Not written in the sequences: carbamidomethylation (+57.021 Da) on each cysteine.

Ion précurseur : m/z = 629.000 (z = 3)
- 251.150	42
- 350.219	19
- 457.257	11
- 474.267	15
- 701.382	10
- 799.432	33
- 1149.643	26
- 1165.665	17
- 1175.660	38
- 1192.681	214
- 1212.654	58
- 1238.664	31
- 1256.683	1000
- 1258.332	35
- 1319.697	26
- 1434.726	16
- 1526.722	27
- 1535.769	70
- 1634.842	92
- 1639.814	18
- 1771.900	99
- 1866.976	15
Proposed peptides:
1) LHVTDTGVGMTREELVK: 0.90
Chemical formula: C80H137N23O27S
Calculated mass: 1883.9775 Da
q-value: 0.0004
Observed mass: 1883.978 Da
Peptide ends: one end was not made by the enzyme
Fragment assignments:
1319.697: y(12)
1434.726: y(13)
1535.769: y(14)
1634.842: y(15)
1771.900: y(16)
251.150: b(2)
350.219: b(3)
1526.722: b(14)
1639.814: b(15)

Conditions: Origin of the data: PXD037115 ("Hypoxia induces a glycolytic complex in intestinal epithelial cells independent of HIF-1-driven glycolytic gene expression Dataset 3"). The sample was prepared from Homo sapiens. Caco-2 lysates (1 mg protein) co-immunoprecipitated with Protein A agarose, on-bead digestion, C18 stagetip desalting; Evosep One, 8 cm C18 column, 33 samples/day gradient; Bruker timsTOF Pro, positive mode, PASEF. Sample conditions: strain: Caco-2; material: cells. The sample was digested using trypsin. Charge deconvolution was applied to those fragments whose charge was readable.